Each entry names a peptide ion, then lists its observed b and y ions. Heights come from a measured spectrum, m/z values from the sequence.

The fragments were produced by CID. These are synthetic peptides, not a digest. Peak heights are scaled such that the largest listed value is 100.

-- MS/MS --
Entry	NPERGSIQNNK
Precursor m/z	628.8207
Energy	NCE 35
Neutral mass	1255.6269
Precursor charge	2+
212.103|6 b_2
261.156|13 y_2
321.154|1 b_6++
341.146|15 b_3
352.190|1 y_6++
375.199|24 y_3
377.696|2 b_7++
441.725|11 b_8++
458.752|16 y_8++
497.247|24 b_4
498.746|18 b_9++
503.257|15 y_4
523.273|29 y_9++
554.268|18 b_5
555.768|21 b_10++
571.799|73 y_10++
616.341|13 y_5
641.300|15 b_6
703.373|8 y_6
754.384|70 b_7
760.395|20 y_7
882.443|100 b_8
916.496|20 y_8
996.486|45 b_9
1045.538|3 y_9
1110.529|27 b_10
1142.591|1 y_10

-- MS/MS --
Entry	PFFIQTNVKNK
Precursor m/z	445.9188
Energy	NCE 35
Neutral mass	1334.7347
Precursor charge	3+
131.081|1 y_2++
147.113|1 y_1
195.129|1 y_3++
245.128|22 b_2
261.156|7 y_2
301.685|2 y_5++
352.208|8 y_6++
389.251|9 y_3
392.197|8 b_3
416.238|10 y_7++
472.780|20 y_8++
488.319|6 y_4
505.281|8 b_4
538.300|5 b_9++
546.314|100 y_9++
595.322|4 b_10++
602.362|10 y_5
619.848|39 y_10++
633.340|6 b_5
703.410|11 y_6
734.387|1 b_6
831.468|6 y_7
848.430|1 b_7
944.552|1 y_8
947.499|1 b_8
1075.594|1 b_9

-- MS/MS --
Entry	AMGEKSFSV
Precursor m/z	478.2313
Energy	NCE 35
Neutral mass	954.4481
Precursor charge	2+
203.085|22 b_2
205.118|7 y_2
259.126|1 b_5++
260.106|2 b_3
284.160|1 y_5++
302.642|1 b_6++
348.682|1 y_6++
352.187|1 y_3
376.176|1 b_7++
377.193|2 y_7++
389.149|5 b_4
419.692|8 b_8++
439.219|1 y_4
442.713|16 y_8++
517.244|2 b_5
567.314|8 y_5
604.276|2 b_6
696.356|3 y_6
751.344|12 b_7
753.378|100 y_7
838.376|17 b_8
884.418|1 y_8

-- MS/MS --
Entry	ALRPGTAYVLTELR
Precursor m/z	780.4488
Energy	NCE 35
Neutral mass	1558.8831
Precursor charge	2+
288.203|35 y_2
334.198|2 b_7++
341.230|25 b_3
415.730|9 b_8++
417.246|9 y_3
438.282|2 b_4
447.258|4 y_7++
465.264|7 b_9++
495.304|2 b_5
518.293|9 y_4
561.811|1 y_10++
572.330|3 b_11++
596.352|7 b_6
610.338|16 y_11++
631.377|7 y_5
667.389|10 b_7
688.388|12 y_12++
730.446|10 y_6
744.930|14 y_13++
830.452|10 b_8
893.509|9 y_7
929.520|15 b_9
964.546|9 y_8
1042.604|16 b_10
1065.594|5 y_9
1122.615|5 y_10
1143.652|6 b_11
1219.668|100 y_11
1272.695|87 b_12
1385.779|21 b_13

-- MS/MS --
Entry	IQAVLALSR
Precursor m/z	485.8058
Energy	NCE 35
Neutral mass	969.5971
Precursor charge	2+
175.119|1 y_1
242.150|32 b_2
262.151|6 y_2
280.182|1 y_5++
313.187|16 b_3
329.716|1 y_6++
365.235|1 y_7++
375.235|7 y_3
412.255|12 b_4
429.264|5 y_8++
446.272|18 y_4
525.340|6 b_5
559.356|30 y_5
596.377|4 b_6
658.425|22 y_6
709.461|3 b_7
729.462|100 y_7
796.493|1 b_8
857.520|2 y_8

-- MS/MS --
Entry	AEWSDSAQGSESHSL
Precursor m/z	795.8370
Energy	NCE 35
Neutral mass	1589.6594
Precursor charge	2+
219.134|1 y_2
356.193|4 y_3
387.166|8 b_3
443.225|10 y_4
458.212|2 y_9++
474.198|8 b_4
559.241|4 y_11++
572.267|16 y_5
589.225|10 b_5
602.757|1 y_12++
659.299|15 y_6
676.257|11 b_6
686.774|16 b_13++
695.797|100 y_13++
716.321|75 y_7
730.290|13 b_14++
747.294|20 b_7
760.318|6 y_14++
844.380|25 y_8
875.353|25 b_8
915.417|25 y_9
932.374|7 b_9
1002.449|35 y_10
1019.406|11 b_10
1117.476|22 y_11
1148.449|7 b_11
1204.508|28 y_12
1235.481|3 b_12
1372.540|2 b_13
1390.587|5 y_13
1459.572|1 b_14

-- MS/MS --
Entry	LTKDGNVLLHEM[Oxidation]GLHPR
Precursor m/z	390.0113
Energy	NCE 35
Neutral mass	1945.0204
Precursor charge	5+
136.589|3 y_2++
137.082|1 y_3+++
172.121|1 b_3++
175.119|6 y_1
205.119|3 y_3++
215.139|11 b_2
229.634|1 b_4++
258.145|2 b_5++
272.172|28 y_2
285.810|2 y_7+++
290.172|4 y_5++
315.166|3 b_6++
331.496|29 y_8+++
343.234|1 b_3
363.689|6 y_6++
364.545|14 b_10+++
364.701|14 b_7++
369.191|44 y_9+++
407.559|100 b_11+++
409.231|10 y_3
421.243|1 b_8++
428.211|14 y_7++
456.571|1 b_12+++
458.261|7 b_4
475.578|5 b_13+++
477.785|6 b_9++
477.922|6 y_12+++
496.740|30 y_8++
496.930|30 y_13+++
513.273|1 b_14+++
515.282|7 b_5
522.315|2 y_4
535.272|75 y_14+++
546.314|2 b_10++
553.282|42 y_9++
558.959|9 b_15+++
577.970|5 y_15+++
579.336|2 y_5
591.310|1 b_16+++
609.824|22 y_10++
610.835|7 b_11++
629.325|6 b_6
659.358|6 y_11++
684.353|1 b_12++
712.864|6 b_13++
716.380|1 y_12++
726.372|1 y_6
728.394|6 b_7
744.891|1 y_13++
769.406|1 b_14++
802.404|1 y_14++
837.935|1 b_15++
841.478|1 b_8
855.414|1 y_7

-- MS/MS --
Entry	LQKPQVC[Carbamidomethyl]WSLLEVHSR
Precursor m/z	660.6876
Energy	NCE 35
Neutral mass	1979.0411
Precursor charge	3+
200.109|1 y_3++
234.152|1 b_4++
242.150|9 b_2
249.643|1 y_4++
262.151|4 y_2
298.182|1 b_5++
314.164|2 y_5++
370.245|4 b_3
370.706|4 y_6++
399.210|11 y_3
427.248|3 y_7++
427.731|3 b_7++
467.298|2 b_4
498.278|12 y_4
520.771|3 b_8++
563.804|3 y_9++
564.287|7 b_9++
620.829|14 b_10++
627.321|26 y_5
643.819|22 y_10++
677.371|6 b_11++
693.353|3 y_11++
694.425|5 b_6
740.405|22 y_6
741.892|10 b_12++
757.383|6 y_12++
791.427|3 b_13++
805.909|100 y_13++
853.489|10 y_7
854.455|7 b_7
859.956|11 b_14++
869.956|55 y_14++
903.472|2 b_15++
933.986|3 y_15++
940.521|8 y_8
1040.535|2 b_8
1126.600|3 y_9
1127.567|4 b_9
1240.651|2 b_10
1286.631|1 y_10
1353.735|1 b_11
1385.699|1 y_11
1482.777|1 b_12
1513.758|1 y_12
1581.846|1 b_13

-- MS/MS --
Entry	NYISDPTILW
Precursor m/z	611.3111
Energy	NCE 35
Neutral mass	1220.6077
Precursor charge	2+
205.097|49 y_1
278.114|4 b_2
318.181|80 y_2
391.198|32 b_3
431.265|1 y_3
478.230|9 b_4
532.313|8 y_4
593.257|100 b_5
629.366|51 y_5
744.393|14 y_6
791.357|12 b_7
831.425|16 y_7
904.441|76 b_8
944.509|4 y_8
1017.525|87 b_9

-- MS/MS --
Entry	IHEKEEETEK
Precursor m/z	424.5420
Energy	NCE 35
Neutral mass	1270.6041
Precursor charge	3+
126.079|1 b_2++
147.113|14 y_1
189.105|1 y_3++
251.150|62 b_2
253.626|1 y_4++
254.648|1 b_4++
276.155|4 y_2
318.148|1 y_5++
319.169|5 b_5++
377.203|15 y_3
380.193|8 b_3
382.669|1 y_6++
383.690|4 b_6++
446.717|9 y_7++
448.211|5 b_7++
498.735|8 b_8++
506.246|18 y_4
508.288|5 b_4
511.238|87 y_8++
563.257|20 b_9++
579.767|100 y_9++
635.288|10 y_5
637.330|1 b_5
764.331|10 y_6
766.373|2 b_6
892.426|3 y_7
895.416|2 b_7
996.463|1 b_8
1021.468|1 y_8

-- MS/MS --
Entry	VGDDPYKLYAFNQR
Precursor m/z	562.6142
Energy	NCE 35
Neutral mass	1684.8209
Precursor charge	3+
175.119|2 y_1
209.114|1 y_3++
272.124|6 b_3
282.648|10 y_4++
303.178|6 y_2
318.167|10 y_5++
387.151|37 b_4
388.185|6 b_7++
399.698|20 y_6++
417.220|34 y_3
444.727|9 b_8++
456.240|4 y_7++
484.204|2 b_5
520.288|3 y_8++
526.258|24 b_9++
564.289|1 y_4
601.819|3 y_9++
635.311|100 b_11++
635.326|100 y_5
647.267|10 b_6
650.346|73 y_10++
692.333|4 b_12++
707.859|33 y_11++
756.362|4 b_13++
765.373|70 y_12++
775.362|11 b_7
793.884|93 y_13++
798.389|16 y_6
888.446|28 b_8
911.473|3 y_7
1039.568|1 y_8
1051.510|9 b_9
1122.547|8 b_10
1202.632|1 y_9
1269.615|1 b_11
1383.658|1 b_12

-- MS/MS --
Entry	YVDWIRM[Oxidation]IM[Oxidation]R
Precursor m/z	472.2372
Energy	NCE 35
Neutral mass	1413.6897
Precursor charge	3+
175.119|1 y_1
218.123|1 y_3++
263.139|8 b_2
322.154|1 y_2
369.691|2 y_5++
378.166|2 b_3
417.219|1 b_6++
426.233|2 y_6++
435.238|1 y_3
490.737|1 b_7++
519.273|5 y_7++
547.279|1 b_8++
564.245|1 b_4
576.786|100 y_8++
582.274|1 y_4
620.796|1 b_9++
626.320|9 y_9++
677.329|1 b_5

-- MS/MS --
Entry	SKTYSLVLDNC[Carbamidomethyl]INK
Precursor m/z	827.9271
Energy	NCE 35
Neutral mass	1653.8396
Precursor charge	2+
261.156|5 y_2
317.182|5 b_3
374.240|6 y_3
390.219|3 b_7++
446.761|6 b_8++
480.245|9 b_4
488.250|3 y_8++
504.274|2 b_9++
534.270|14 y_4
561.295|1 b_10++
567.277|11 b_5
588.308|4 y_10++
641.311|6 b_11++
648.313|44 y_5
669.840|5 y_11++
680.361|34 b_6
697.853|9 b_12++
720.364|7 y_12++
754.874|14 b_13++
763.340|100 y_6
779.430|48 b_7
784.411|29 y_13++
876.424|81 y_7
892.514|25 b_8
975.493|56 y_8
1007.541|31 b_9
1088.577|25 y_9
1121.584|10 b_10
1175.609|34 y_10
1281.614|2 b_11
1338.672|23 y_11
1394.698|24 b_12
1439.720|40 y_12
1508.741|9 b_13